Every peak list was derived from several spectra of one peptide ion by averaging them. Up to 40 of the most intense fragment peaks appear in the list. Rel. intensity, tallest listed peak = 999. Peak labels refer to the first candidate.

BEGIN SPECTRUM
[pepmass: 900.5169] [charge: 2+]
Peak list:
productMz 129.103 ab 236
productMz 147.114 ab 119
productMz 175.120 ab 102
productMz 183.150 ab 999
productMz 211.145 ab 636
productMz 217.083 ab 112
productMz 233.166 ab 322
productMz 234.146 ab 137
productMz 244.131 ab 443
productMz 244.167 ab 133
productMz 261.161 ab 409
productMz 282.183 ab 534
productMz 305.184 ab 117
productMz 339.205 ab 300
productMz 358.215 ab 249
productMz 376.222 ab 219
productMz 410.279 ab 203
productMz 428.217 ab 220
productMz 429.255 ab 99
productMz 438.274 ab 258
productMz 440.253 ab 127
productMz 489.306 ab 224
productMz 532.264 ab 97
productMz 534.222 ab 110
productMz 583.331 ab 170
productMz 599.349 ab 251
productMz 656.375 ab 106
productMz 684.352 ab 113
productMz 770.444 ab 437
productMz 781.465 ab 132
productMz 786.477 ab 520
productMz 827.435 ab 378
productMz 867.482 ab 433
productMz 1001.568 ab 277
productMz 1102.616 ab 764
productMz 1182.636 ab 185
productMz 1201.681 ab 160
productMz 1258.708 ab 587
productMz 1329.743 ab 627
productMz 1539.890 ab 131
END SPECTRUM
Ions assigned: {"147.114": "y1 +K", "234.146": "y2 +S", "305.184": "y3 +A", "376.222": "y4 +A", "489.306": "y5 +I", "786.477": "y8 +PSI", "1001.568": "y10 +TN", "1102.616": "y11 +T", "1201.681": "y12 +V", "1258.708": "y13 +G", "1329.743": "y14 +A", "1539.890": "y16 +PI", "770.444": "y16 2+", "261.161": "b2 +IF", "358.215": "b3 +P", "129.103": "y1-H2O", "656.375": "y14-H2O 2+", "781.465": "b8-H2O", "233.166": "a2", "183.150": "internal PI-CO", "211.145": "internal PI", "282.183": "internal PIA", "339.205": "internal PIAG", "429.255": "internal FPIA", "438.274": "internal PIAGV"}
Leading candidate: IFPIAGVTTNPSIIAASK
Confidence: secure, 99%
Could also be: none found
PTMs: none; Chemical formula: C83H138N20O24; Share of listed intensity explained: 74%; From protein: Fructose-6-phosphate aldolase 2 (fsaB, P32669); Protein positions: 19-36; Order not fixed by the main ion series: I1-F2, T9-N10, P11-I13

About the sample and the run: The biological material was derived from Escherichia coli. Acquired with HCD fragmentation.